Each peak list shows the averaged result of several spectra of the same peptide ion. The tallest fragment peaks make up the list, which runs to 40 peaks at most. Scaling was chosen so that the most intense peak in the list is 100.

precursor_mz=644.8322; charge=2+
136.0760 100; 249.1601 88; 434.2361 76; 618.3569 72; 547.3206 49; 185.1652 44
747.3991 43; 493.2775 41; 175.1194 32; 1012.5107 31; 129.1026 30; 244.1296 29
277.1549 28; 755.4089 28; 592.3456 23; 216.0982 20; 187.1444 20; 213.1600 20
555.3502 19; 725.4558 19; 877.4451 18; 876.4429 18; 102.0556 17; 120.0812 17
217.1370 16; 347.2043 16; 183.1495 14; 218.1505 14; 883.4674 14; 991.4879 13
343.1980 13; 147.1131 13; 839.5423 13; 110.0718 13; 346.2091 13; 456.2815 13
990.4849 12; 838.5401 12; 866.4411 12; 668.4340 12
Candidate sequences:
  LYEQYVFQAK (99%)
Mods: none
Calculated mass: 1287.6499 Da
Bond coverage: 8 of 9
Order taken from the database: L1-Y2
Annotation: 136.08 -> immonium Y; 249.16 -> a2; 493.28 -> y4; 1012.51 -> y8; 129.10 -> y1-H2O; 277.15 -> b2; 755.41 -> y6; 592.35 -> y5; 102.06 -> immonium E; 120.08 -> immonium F; 218.15 -> y2; 883.47 -> y7; 147.11 -> y1; 346.21 -> y3; 866.44 -> y7-NH3

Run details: Taxon: Escherichia coli. Spectra were acquired by HCD fragmentation.